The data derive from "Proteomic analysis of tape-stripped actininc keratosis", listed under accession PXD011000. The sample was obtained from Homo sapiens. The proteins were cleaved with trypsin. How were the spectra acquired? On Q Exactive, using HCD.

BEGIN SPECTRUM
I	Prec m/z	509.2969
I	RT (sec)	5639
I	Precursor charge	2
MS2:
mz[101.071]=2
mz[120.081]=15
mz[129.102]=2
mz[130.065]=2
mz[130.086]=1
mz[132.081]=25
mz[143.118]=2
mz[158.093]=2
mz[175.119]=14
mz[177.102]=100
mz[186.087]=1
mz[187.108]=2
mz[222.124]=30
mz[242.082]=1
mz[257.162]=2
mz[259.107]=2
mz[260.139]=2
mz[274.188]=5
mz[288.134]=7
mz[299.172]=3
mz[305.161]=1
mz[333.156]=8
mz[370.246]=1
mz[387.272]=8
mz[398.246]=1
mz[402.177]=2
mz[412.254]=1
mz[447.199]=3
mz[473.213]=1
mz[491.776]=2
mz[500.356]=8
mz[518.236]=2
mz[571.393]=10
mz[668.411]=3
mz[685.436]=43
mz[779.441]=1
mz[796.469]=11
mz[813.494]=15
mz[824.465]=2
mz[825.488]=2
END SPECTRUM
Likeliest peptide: [+57.0215]-FQNALLVR
Certainty: possible
Close rivals: [+57.0215]-FQNALIVR (unlikely)
The I/L forms fit the peaks equally well.
Neutral mass: 1016.579 Da
Peaks accounted for for the leading candidate:
mz,ion
101.071,imm. Q
120.081,imm. F
158.093,y1-NH3
175.119,y1
177.102,a1
186.087,int NA
257.162,y2-NH3
274.188,y2
299.172,int NAL
305.161,a2
333.156,b2
370.246,y3-NH3
387.272,y3
412.254,int NALL
447.199,b3
500.356,y4
518.236,b4
571.393,y5
668.411,y6-NH3
685.436,y6
796.469,y7-NH3
813.494,y7